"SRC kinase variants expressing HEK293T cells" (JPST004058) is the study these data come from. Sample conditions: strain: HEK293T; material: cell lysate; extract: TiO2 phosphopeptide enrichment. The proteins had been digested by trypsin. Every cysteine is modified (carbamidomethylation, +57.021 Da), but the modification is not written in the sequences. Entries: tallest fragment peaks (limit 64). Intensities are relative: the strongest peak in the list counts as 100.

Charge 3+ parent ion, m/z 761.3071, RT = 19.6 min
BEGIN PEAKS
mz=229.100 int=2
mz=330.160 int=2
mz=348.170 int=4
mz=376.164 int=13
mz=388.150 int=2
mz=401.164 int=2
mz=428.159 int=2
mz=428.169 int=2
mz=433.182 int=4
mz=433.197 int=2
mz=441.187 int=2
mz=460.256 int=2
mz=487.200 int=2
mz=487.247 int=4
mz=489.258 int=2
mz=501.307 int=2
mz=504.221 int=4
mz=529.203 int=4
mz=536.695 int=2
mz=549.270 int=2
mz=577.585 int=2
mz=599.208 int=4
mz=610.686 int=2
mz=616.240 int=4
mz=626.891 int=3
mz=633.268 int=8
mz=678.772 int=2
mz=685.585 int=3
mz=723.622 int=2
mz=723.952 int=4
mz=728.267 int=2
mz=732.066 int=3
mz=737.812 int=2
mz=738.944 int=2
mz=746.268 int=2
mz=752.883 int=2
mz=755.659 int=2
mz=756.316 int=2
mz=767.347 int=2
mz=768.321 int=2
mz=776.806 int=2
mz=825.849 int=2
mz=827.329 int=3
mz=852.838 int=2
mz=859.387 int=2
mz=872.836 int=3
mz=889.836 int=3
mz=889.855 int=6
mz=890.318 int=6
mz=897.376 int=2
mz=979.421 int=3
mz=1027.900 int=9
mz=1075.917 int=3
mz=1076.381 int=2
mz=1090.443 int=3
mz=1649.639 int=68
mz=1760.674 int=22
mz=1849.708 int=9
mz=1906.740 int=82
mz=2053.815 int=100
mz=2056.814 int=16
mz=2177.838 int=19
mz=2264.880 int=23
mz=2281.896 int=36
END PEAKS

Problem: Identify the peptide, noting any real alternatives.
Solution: NNFGAEPPHQNGECY[Phospho]PNEK [very strong, 99%]

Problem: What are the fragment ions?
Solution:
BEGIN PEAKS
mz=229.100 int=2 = unknown
mz=330.160 int=2 = unknown
mz=348.170 int=4 = a(3)
mz=376.164 int=13 = b(3)
mz=388.150 int=2 = unknown
mz=401.164 int=2 = unknown
mz=428.159 int=2 = unknown
mz=428.169 int=2 = unknown
mz=433.182 int=4 = b(4)
mz=433.197 int=2 = unknown
mz=441.187 int=2 = unknown
mz=460.256 int=2 = unknown
mz=487.200 int=2 = b(5)-NH3
mz=487.247 int=4 = y(4)
mz=489.258 int=2 = unknown
mz=501.307 int=2 = unknown
mz=504.221 int=4 = b(5)
mz=529.203 int=4 = unknown
mz=536.695 int=2 = unknown
mz=549.270 int=2 = unknown
mz=577.585 int=2 = unknown
mz=599.208 int=4 = unknown
mz=610.686 int=2 = unknown
mz=616.240 int=4 = b(6)-NH3
mz=626.891 int=3 = unknown
mz=633.268 int=8 = b(6)
mz=678.772 int=2 = unknown
mz=685.585 int=3 = unknown
mz=723.622 int=2 = unknown
mz=723.952 int=4 = unknown
mz=728.267 int=2 = y(11)++
mz=732.066 int=3 = unknown
mz=737.812 int=2 = unknown
mz=738.944 int=2 = unknown
mz=746.268 int=2 = unknown
mz=752.883 int=2 = unknown
mz=755.659 int=2 = unknown
mz=756.316 int=2 = unknown
mz=767.347 int=2 = unknown
mz=768.321 int=2 = unknown
mz=776.806 int=2 = b(14)++
mz=825.849 int=2 = unknown
mz=827.329 int=3 = unknown
mz=852.838 int=2 = unknown
mz=859.387 int=2 = unknown
mz=872.836 int=3 = unknown
mz=889.836 int=3 = unknown
mz=889.855 int=6 = y(14)++
mz=890.318 int=6 = y(6)
mz=897.376 int=2 = unknown
mz=979.421 int=3 = unknown
mz=1027.900 int=9 = unknown
mz=1075.917 int=3 = y(18)-NH3++
mz=1076.381 int=2 = y(8)
mz=1090.443 int=3 = unknown
mz=1649.639 int=68 = y(13)
mz=1760.674 int=22 = y(14)-H2O
mz=1849.708 int=9 = y(15)
mz=1906.740 int=82 = y(16)
mz=2053.815 int=100 = y(17)
mz=2056.814 int=16 = unknown
mz=2177.838 int=19 = unknown
mz=2264.880 int=23 = unknown
mz=2281.896 int=36 = precursor
END PEAKS

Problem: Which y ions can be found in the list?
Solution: y4, y6, y8, y11, y13, y14, y15, y16 and y17.

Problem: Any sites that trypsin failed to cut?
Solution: Zero.

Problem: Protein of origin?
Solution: Heat shock protein 105 kDa (HSPH1, Q92598), residues 832 to 850.

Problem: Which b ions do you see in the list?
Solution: b3, b4, b5, b6 and b14.